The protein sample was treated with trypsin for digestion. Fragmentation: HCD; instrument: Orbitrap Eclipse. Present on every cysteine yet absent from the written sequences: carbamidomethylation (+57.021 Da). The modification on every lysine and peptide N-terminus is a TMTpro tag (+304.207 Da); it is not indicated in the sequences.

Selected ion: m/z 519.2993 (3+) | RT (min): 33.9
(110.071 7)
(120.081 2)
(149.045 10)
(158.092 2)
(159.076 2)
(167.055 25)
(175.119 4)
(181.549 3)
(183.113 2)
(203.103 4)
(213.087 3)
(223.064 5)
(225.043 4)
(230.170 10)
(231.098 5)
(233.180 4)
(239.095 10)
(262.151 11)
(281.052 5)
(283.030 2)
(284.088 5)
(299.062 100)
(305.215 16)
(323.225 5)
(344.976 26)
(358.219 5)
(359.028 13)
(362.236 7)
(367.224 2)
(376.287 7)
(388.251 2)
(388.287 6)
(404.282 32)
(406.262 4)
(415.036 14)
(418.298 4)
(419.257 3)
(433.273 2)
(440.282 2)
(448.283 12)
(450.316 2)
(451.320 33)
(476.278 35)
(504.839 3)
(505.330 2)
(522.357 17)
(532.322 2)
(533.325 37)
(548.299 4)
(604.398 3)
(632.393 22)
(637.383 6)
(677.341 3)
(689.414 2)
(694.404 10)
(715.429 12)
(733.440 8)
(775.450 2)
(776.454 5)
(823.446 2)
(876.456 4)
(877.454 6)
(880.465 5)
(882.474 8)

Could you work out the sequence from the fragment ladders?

The neutral mass is 1554.876 Da for the 3+ precursor at m/z 519.2993.

Stepping through the y ions from the C-terminus, beginning from water plus a proton (19.018):
y1 451.320: +432.302 = K(+304.21)
y2 522.357: +71.037 = A
y3 637.383: +115.026 = D
y4 694.404: +57.021 = G
y5 823.446: +129.042 = E
From the last y ion to the whole peptide (MH+): 732.44 = residues not identified by this step

b series from the N-terminal end, starting value H+ (1.007):
b1 404.282: +403.275 = V with the terminal +304.21
b2 533.325: +129.043 = E
b3 632.393: +99.068 = V
b4 733.440: +101.047 = T

The assignment is VEVTEGDAK, and calculation gives its mass as 1554.875 Da.

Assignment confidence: 99%
Labelled peaks:
305.215  cleaved tag
376.287  a(1)
404.282  b(1)
451.320  y(1)
505.330  a(2)
522.357  y(2)
533.325  b(2)
604.398  a(3)
632.393  b(3)
637.383  y(3)
694.404  y(4)
715.429  b(4)-H2O
733.440  b(4)
823.446  y(5)